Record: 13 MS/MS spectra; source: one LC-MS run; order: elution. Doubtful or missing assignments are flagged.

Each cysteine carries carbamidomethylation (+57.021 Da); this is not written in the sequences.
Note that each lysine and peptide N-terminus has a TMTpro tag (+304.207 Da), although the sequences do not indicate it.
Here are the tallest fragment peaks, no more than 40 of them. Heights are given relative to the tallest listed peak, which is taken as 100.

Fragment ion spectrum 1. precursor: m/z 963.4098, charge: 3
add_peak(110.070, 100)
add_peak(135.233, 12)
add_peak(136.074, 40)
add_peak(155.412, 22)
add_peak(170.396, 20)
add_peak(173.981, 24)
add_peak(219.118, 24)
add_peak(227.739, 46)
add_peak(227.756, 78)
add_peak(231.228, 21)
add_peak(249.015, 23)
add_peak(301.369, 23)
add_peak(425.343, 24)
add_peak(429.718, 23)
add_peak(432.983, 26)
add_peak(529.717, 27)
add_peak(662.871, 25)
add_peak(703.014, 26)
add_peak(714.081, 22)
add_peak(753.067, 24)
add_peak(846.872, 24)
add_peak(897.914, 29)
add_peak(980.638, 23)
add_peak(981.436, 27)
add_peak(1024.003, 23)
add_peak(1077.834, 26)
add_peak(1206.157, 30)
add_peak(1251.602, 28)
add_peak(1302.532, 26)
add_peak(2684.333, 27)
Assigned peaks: none made
Hits: not identified

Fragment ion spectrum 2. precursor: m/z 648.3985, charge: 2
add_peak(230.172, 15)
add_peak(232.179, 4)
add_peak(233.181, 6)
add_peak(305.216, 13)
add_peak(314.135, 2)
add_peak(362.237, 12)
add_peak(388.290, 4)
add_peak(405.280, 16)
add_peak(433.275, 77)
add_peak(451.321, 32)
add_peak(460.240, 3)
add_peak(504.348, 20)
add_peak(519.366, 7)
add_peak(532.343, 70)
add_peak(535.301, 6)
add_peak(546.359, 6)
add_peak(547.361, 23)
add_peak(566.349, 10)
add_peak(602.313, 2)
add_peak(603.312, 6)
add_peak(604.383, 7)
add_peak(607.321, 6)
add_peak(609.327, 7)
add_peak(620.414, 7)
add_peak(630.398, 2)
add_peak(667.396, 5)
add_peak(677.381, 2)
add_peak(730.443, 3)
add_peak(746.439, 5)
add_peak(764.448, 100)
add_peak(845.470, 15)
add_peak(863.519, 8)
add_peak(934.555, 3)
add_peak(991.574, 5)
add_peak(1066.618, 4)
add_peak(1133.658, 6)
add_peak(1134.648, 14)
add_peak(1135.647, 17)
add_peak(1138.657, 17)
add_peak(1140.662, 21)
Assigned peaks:
305.216: tag ion
314.135: int(PTD)
362.237: b1
405.280: a2
433.275: b2
451.321: y1
504.348: a3
532.343: b3
566.349: y2
667.396: y3
730.443: b5
746.439: y4-H2O
764.448: y4
845.470: b6
863.519: y5
934.555: y6
Hits:
1. GAVPTDK - 0.95

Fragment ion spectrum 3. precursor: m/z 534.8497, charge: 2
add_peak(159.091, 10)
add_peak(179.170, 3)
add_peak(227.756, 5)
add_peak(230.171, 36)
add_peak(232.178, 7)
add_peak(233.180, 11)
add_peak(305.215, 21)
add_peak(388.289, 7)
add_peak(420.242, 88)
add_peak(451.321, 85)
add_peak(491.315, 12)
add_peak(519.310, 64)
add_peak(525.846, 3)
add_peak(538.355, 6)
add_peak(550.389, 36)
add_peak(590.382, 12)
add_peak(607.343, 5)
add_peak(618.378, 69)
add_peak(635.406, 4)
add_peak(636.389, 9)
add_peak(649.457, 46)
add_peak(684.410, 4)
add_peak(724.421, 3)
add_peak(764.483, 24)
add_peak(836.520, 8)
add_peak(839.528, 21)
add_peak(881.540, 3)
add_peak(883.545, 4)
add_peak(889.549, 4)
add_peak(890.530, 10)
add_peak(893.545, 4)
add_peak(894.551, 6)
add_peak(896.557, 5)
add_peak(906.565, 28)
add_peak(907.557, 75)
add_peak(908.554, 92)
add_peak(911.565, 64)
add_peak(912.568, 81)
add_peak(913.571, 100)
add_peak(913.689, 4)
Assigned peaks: none made
Hits: unidentified

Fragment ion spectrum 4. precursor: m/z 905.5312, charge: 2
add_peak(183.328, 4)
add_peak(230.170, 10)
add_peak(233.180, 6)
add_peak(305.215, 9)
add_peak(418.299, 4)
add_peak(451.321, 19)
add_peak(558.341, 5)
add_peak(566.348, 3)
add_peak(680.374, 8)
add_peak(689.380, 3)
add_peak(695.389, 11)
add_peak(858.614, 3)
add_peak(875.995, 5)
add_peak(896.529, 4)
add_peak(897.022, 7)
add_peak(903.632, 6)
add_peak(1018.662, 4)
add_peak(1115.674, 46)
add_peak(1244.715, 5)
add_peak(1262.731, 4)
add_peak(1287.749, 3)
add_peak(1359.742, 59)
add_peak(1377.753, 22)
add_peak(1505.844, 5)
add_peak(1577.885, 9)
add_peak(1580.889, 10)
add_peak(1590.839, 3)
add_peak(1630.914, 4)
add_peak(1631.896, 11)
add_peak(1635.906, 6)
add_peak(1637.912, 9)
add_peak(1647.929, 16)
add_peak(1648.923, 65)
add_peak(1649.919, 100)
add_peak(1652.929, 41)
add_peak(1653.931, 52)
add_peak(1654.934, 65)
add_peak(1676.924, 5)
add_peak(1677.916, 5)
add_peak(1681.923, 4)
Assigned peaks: none made
Hits: unassigned

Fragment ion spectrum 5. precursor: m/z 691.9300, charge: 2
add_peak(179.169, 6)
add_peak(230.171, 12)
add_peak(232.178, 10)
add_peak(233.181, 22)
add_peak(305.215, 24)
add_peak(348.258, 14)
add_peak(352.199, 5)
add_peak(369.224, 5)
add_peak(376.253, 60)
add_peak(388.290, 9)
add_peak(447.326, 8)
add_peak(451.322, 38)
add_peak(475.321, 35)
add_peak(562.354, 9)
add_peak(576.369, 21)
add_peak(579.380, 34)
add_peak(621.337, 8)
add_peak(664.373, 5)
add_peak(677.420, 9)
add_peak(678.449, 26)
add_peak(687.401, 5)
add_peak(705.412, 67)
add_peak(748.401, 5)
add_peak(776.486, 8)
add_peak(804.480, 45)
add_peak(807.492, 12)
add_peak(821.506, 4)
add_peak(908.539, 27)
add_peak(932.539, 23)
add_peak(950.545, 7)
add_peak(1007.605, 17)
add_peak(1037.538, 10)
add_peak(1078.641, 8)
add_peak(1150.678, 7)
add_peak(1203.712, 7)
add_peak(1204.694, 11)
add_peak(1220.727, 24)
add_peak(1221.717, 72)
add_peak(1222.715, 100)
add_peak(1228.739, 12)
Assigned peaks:
305.215: tag ion
348.258: a1
376.253: b1
451.322: y1
562.354: y2-NH3
576.369: b3
579.380: y2
677.420: a4
678.449: y3
687.401: b4-H2O
705.412: b4
776.486: a5
804.480: b5
807.492: y4
932.539: b6
1007.605: y6
Hits:
1. ALSEVQK - 0.80

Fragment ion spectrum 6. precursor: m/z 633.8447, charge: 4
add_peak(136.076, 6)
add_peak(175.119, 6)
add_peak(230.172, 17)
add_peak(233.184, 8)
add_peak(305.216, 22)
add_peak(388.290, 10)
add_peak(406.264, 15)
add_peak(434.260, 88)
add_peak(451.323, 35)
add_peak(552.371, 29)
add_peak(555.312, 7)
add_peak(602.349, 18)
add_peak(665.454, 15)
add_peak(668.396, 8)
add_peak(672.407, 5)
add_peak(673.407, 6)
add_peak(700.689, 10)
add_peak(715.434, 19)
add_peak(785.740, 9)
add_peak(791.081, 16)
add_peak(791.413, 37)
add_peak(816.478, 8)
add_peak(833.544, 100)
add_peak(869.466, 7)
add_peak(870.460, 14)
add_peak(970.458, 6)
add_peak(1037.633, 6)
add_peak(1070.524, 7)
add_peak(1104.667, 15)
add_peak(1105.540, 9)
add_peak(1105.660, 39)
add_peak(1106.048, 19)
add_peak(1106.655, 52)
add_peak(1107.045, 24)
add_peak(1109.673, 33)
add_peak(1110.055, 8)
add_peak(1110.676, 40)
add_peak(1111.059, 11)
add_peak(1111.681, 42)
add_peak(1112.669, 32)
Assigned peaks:
136.076: Y immonium
305.216: tag ion
451.323: y1
555.312: b2
668.396: b3
791.413: b11^2
Hits:
1. SYLTPVRDEESESQRK - 0.90

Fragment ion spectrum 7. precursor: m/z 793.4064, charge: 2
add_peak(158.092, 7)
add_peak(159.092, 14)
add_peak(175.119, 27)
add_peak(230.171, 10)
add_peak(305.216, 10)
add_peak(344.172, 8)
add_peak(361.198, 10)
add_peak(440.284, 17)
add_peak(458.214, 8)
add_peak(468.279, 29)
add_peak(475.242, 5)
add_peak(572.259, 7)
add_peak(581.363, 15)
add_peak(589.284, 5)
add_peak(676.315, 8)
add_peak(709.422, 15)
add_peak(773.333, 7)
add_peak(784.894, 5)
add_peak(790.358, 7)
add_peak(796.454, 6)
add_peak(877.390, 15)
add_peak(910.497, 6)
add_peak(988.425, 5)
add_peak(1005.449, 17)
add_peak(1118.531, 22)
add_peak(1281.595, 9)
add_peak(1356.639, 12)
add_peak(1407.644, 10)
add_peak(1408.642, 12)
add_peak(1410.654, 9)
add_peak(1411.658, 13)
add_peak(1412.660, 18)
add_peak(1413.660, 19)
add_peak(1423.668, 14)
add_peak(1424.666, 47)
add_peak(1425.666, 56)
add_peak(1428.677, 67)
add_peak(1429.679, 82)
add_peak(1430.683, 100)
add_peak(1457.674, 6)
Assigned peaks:
158.092: y1-NH3
159.092: W immonium
175.119: y1
305.216: tag ion
344.172: y2-NH3
361.198: y2
440.284: a1
458.214: y3-NH3
468.279: b1
475.242: y3
572.259: y4-NH3
581.363: b2
589.284: y4
676.315: y5
709.422: b3
773.333: y6-NH3
784.894: p-NH3^2
790.358: y6
796.454: b4
877.390: y7
910.497: b5
988.425: y8-NH3
1005.449: y8
1118.531: y9
Hits:
1. YLQSNSNNWR - 0.99

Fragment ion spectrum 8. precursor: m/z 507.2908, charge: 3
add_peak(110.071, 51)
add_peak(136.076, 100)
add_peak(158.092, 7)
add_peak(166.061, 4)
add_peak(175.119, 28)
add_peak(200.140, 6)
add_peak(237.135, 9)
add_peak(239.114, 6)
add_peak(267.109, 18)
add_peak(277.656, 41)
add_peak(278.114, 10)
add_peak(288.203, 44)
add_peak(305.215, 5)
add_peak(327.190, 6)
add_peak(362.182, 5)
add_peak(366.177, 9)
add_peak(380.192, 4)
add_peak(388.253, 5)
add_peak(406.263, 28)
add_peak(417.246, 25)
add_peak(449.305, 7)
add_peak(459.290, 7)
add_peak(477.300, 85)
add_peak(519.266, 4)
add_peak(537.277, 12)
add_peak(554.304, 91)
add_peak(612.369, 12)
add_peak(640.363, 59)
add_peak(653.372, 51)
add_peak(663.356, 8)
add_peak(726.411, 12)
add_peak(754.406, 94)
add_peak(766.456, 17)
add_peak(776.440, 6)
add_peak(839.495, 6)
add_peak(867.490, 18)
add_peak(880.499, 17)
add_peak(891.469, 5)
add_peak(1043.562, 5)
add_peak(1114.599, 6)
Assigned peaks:
110.071: H immonium
136.076: Y immonium
158.092: y1-NH3
175.119: y1
237.135: int(VH)
239.114: int(HE-CO)
267.109: int(HE)
277.656: y4^2
278.114: int(YN)
288.203: y2
305.215: tag ion
327.190: y5^2
362.182: int(HEL-H2O)
366.177: int(VHE)
380.192: int(HEL)
406.263: b1
417.246: y3
449.305: a2
459.290: b2-H2O
477.300: b2
537.277: y4-NH3
554.304: y4
612.369: a3
640.363: b3
653.372: y5
726.411: a4
754.406: b4
766.456: y6
839.495: a5
867.490: b5
880.499: y7
1043.562: y8
1114.599: y9
Hits:
1. TAYNLVHELR - 0.99

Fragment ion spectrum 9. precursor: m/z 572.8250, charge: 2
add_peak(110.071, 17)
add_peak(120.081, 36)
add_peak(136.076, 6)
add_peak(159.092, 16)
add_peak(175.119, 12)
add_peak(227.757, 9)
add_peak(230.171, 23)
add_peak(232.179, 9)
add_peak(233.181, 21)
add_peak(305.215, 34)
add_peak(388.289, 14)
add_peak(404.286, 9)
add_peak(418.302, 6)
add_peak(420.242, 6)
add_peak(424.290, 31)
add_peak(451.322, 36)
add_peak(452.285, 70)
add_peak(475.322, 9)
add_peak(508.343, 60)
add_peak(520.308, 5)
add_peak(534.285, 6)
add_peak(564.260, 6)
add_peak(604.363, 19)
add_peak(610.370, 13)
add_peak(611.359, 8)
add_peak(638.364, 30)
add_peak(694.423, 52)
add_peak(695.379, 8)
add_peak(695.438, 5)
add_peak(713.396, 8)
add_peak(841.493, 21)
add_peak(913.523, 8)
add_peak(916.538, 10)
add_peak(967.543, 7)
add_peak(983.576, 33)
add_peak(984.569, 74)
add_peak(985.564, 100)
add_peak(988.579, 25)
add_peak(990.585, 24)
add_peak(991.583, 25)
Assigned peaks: none made
Hits: no confident match

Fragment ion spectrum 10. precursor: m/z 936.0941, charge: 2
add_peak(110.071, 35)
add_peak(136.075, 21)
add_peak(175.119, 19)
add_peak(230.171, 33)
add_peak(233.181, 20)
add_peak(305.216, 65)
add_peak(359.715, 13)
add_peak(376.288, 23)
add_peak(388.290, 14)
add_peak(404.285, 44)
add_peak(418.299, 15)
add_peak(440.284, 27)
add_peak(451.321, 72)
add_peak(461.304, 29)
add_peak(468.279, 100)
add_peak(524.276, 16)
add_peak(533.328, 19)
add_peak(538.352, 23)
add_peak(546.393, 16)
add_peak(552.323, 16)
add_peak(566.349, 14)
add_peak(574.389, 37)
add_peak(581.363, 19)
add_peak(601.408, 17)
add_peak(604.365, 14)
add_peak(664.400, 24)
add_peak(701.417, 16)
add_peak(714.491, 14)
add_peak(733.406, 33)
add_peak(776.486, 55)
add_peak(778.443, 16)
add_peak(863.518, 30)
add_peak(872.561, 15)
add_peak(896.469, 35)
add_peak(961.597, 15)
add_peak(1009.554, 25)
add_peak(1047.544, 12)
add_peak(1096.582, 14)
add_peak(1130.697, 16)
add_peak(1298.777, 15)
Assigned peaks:
305.216: tag ion
376.288: a1
404.285: b1
451.321: y1
461.304: b2
538.352: y2
546.393: a3
574.389: b3
961.597: y6
Hits:
1. VGLPAPAPVINSK - 0.90

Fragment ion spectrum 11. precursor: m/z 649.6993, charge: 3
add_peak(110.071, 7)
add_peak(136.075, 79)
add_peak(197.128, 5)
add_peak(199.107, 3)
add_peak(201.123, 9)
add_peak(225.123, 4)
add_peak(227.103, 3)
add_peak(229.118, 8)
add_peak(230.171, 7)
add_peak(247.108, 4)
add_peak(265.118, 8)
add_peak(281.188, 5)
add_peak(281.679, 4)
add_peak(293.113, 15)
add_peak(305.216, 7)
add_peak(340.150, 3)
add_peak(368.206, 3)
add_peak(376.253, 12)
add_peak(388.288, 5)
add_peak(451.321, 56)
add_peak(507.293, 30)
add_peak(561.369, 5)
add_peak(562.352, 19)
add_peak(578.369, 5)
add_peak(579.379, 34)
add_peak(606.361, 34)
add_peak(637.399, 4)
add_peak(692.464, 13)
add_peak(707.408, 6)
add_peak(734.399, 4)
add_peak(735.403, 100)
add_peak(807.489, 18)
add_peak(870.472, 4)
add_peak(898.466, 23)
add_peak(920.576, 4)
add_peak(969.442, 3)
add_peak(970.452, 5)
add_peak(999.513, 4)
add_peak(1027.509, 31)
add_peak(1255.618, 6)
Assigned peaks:
136.075: Y immonium
201.123: int(VE-CO)
229.118: int(VE)
265.118: int(EY-CO)
281.679: y2-NH3^2
293.113: int(EY)
305.216: tag ion
376.253: b1
451.321: y1
507.293: b2
561.369: y2-H2O
562.352: y2-NH3
578.369: a3
579.379: y2
606.361: b3
692.464: y3
707.408: a4
735.403: b4
807.489: y4
870.472: a5
898.466: b5
920.576: y5
999.513: a6
1027.509: b6
1255.618: b8
Hits:
1. AMVEYEIDLQK - 0.99

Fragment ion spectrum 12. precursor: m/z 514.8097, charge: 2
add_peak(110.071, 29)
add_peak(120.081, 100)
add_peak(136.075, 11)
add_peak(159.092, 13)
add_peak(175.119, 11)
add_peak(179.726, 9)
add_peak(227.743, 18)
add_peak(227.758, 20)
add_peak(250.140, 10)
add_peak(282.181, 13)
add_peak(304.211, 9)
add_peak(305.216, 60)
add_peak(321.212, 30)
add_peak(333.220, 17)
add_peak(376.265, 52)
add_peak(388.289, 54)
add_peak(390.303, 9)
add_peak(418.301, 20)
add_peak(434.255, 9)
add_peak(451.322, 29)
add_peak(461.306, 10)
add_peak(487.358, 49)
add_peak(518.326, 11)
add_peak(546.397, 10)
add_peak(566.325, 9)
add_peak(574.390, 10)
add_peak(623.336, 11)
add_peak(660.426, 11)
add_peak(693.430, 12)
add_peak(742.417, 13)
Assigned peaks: none made
Hits: none found

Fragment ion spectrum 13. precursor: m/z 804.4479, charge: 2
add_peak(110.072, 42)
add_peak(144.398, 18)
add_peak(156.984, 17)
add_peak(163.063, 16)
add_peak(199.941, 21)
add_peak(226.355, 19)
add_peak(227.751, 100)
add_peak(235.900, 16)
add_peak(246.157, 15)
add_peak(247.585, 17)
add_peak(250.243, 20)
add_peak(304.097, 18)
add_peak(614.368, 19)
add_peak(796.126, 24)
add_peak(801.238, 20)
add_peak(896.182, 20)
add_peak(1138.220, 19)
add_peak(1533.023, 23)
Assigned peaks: none made
Hits: not identified

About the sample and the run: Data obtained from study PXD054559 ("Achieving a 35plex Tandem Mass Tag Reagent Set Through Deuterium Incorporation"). The specimen is from Homo sapiens. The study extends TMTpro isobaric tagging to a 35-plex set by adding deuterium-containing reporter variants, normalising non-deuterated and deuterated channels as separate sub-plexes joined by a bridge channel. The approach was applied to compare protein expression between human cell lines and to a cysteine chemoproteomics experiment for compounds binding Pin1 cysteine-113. The sample: material: cells. Enzymatic digestion was performed using trypsin. Which fragmentation method? HCD.